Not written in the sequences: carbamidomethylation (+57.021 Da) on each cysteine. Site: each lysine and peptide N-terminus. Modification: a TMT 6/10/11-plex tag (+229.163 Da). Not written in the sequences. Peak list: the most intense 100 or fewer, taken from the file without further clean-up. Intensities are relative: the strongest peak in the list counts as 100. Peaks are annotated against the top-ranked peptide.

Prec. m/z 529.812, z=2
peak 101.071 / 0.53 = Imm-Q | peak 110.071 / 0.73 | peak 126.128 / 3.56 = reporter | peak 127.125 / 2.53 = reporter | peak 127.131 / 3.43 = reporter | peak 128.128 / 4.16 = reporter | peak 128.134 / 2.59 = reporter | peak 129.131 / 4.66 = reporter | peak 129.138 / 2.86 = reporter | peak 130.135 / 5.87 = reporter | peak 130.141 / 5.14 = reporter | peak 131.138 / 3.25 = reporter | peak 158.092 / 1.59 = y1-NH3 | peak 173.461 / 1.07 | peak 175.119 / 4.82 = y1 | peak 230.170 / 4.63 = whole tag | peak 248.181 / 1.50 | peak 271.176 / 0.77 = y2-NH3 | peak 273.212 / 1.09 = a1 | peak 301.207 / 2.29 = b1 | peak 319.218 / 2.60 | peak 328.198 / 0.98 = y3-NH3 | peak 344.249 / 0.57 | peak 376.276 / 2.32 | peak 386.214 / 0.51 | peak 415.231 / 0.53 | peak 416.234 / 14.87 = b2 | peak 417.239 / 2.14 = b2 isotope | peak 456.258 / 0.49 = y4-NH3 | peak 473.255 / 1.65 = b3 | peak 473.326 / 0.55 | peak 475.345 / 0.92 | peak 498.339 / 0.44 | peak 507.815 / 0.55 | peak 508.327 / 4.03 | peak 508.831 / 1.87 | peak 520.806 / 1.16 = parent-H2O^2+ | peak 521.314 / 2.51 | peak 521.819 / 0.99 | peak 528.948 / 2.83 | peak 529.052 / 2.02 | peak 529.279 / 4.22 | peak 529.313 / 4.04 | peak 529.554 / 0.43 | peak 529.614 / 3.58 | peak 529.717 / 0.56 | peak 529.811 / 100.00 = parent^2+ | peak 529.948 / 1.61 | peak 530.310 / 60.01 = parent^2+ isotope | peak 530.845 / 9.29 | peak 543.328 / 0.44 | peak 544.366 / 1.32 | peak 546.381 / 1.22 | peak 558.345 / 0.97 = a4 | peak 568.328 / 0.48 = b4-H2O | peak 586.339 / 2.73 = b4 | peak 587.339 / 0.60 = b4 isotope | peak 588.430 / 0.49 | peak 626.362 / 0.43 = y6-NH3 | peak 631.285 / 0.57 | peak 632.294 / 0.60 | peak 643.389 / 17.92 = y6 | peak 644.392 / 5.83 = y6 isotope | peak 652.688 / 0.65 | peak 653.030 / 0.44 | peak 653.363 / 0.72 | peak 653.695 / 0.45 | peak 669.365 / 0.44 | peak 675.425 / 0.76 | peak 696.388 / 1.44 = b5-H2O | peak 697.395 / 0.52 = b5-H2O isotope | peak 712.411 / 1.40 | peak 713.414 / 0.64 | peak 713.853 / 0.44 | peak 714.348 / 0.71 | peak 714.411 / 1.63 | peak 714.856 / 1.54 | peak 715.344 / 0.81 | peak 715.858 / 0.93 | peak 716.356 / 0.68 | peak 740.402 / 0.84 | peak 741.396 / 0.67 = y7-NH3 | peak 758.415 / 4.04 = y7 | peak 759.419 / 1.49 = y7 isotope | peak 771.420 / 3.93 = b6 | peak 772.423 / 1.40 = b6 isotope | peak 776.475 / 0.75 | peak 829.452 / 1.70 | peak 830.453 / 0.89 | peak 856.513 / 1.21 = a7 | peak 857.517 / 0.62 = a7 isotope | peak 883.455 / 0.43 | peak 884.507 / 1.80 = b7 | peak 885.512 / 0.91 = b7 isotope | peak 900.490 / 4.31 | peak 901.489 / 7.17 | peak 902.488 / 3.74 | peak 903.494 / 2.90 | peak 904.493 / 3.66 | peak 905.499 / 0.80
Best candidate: AN(deam)GIQGLR
ID confidence: 99%
Chemical formula: C42[13C]4H80N13[15N]O14
Calculated monoisotopic mass: 1057.6083 Da
Backbone bonds with an ion: 6 of 7
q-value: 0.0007
Organism: Homo sapiens
Observed mass: 1057.609 Da

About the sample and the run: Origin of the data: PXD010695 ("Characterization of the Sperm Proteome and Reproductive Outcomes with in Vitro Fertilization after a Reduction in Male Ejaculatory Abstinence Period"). Origin (species): Homo sapiens. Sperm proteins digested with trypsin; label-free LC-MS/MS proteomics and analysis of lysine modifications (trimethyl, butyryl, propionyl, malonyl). Sample conditions: material: sperm from semen; clinical group: normal. Proteolysis: trypsin. The instrument was Orbitrap Fusion, and the fragmentation method was HCD.